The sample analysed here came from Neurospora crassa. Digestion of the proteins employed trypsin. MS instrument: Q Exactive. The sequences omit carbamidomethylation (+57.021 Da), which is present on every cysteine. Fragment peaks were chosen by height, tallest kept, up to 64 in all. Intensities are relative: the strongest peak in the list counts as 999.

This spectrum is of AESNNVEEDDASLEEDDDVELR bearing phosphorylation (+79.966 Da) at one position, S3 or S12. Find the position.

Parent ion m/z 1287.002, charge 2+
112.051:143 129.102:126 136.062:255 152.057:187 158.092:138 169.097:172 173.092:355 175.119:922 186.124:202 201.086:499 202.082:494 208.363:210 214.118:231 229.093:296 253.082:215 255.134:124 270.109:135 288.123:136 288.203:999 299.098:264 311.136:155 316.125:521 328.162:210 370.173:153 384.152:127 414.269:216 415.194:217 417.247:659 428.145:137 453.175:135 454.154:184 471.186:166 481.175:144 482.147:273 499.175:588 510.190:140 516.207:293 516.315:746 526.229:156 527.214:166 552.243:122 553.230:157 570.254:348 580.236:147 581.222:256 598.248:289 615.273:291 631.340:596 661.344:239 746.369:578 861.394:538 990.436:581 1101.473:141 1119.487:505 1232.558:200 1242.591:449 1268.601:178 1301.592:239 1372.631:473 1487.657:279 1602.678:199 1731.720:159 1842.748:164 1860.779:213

AESNNVEEDDAS(ph)LEEDDDVELR, with S12 as the site. For b_3 at 288.123, b_5 at 516.207 and b_6 at 615.273, S12 gives a match and placement on S3 gives none.

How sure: 0.99
Fragment assignments: 158.092 y_1-NH3, 173.092 a_2, 175.119 y_1, 186.124 int(NV-CO), 201.086 b_2, 202.082 int(SN), 214.118 int(NV), 229.093 int(NN), 270.109 b_3-H2O, 288.123 b_3, 288.203 y_2, 316.125 int(SNN), 328.162 int(NNV), 384.152 b_4-H2O, 415.194 int(SNNV), 417.247 y_3, 499.175 b_5-NH3, 516.207 b_5, 516.315 y_4, 598.248 b_6-NH3, 615.273 b_6, 631.340 y_5, 746.369 y_6, 861.394 y_7, 990.436 y_8, 1101.473 y_9-H2O, 1119.487 y_9, 1232.558 y_10, 1301.592 y_11-H3PO4, 1372.631 y_12-H3PO4, 1487.657 y_13-H3PO4, 1602.678 y_14-H3PO4, 1731.720 y_15-H3PO4, 1860.779 y_16-H3PO4